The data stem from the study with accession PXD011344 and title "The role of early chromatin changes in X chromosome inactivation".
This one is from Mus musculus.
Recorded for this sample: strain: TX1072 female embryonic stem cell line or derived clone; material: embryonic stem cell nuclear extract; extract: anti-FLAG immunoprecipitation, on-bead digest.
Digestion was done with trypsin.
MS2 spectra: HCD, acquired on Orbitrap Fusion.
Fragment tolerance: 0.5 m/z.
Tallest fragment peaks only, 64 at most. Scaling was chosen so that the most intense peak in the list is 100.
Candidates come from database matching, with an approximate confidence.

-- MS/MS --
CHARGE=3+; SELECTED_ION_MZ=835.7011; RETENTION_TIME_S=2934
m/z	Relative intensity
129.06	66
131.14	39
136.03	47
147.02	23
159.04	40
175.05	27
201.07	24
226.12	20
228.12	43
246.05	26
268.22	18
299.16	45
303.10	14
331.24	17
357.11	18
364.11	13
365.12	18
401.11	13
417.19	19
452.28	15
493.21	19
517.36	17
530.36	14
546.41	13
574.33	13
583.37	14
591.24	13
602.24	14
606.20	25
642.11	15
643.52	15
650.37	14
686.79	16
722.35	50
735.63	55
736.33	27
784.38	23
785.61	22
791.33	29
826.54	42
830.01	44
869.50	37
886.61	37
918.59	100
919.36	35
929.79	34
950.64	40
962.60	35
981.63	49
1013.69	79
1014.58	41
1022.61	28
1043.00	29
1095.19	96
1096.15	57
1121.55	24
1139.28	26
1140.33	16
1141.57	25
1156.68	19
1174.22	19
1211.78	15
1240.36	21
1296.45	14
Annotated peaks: 175.05 -> y1 +R, 226.12 -> y3^2+ +LY, 826.54 -> y13^2+, 918.59 -> y15^2+ +PS, 1013.69 -> y17^2+ +CS, 1095.19 -> y18^2+ +Y, 1174.22 -> y20^2+ +SA, 159.04 -> b2 +SA, 246.05 -> b3 +S, 583.37 -> b6 +AYC, 1121.55 -> y19-H2O^2+, 228.12 -> b3-H2O, 299.16 -> b4-H2O, 131.14 -> a2, 452.28 -> a5, 830.01 -> prec-H2O^3+, 136.03 -> immonium Y
Leading candidate: SASAYCSPSLQAEMHM[Oxidation]EQSLYR [weak, 60%]; SASAYCSPSLQAEM[Oxidation]HMEQSLYR [very weak, 35%]
Localization is not certain.